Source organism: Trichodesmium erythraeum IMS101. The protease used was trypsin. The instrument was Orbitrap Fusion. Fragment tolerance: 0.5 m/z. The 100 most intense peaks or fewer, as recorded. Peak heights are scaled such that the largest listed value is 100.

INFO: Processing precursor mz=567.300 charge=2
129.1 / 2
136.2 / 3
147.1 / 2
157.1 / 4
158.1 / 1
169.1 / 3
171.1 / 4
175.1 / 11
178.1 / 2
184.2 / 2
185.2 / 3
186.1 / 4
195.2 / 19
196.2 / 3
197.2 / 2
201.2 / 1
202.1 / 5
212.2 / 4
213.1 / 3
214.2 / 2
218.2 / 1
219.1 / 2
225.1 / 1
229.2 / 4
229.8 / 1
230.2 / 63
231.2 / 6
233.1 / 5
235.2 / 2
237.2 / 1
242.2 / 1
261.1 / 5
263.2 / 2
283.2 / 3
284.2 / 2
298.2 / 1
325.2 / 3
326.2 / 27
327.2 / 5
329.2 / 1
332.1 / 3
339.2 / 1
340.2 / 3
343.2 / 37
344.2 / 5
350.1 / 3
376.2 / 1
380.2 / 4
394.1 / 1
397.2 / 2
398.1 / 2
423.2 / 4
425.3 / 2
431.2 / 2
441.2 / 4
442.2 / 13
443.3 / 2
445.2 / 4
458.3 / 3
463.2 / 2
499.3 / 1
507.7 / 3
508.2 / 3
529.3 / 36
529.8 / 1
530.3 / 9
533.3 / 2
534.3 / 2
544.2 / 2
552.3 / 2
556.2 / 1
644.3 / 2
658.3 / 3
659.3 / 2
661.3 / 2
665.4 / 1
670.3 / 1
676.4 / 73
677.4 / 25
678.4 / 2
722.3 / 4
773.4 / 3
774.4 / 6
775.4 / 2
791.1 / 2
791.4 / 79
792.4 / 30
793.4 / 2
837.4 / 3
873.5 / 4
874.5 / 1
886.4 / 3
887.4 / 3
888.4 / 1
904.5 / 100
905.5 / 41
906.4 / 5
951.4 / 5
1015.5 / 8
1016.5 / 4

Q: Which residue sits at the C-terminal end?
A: It is arginine (R).

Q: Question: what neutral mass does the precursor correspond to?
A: 1132.585 Da, obtained as 2 × (m/z − 1.00728).

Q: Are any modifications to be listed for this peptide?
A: No modification to report.

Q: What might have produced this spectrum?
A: TQLDFSVPAR, 99%

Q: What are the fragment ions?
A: 157.1 = y1-H2O | 175.1 = y1 | 202.1 = a2 | 212.2 = b2-H2O | 229.2 = y2-NH3 | 230.2 = b2 | 326.2 = b3-NH3 or y3-NH3 | 343.2 = y3 or b3 | 441.2 = b4-NH3 | 442.2 = y4 | 443.3 = y4 isotope | 458.3 = b4 | 529.3 = y5 | 658.3 = y6-H2O | 676.4 = y6 | 677.4 = y6 isotope | 791.4 = y7 | 792.4 = y7 isotope | 886.4 = y8-H2O | 904.5 = y8 | 905.5 = y8 isotope | 1015.5 = y9-NH3 | 1016.5 = y9-NH3 isotope

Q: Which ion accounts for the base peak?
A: m/z 904.5 is assigned as y8, that is, the last 8 residues (LDFSVPAR), charge 1+.

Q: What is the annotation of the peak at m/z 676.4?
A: m/z 676.4: y6, the last 6 residues (FSVPAR), charge 1+.

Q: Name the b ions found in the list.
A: b2 and b4.

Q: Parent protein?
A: Large ribosomal subunit assembly factor BipA (bipA, Q10WE5), residues 437 to 446.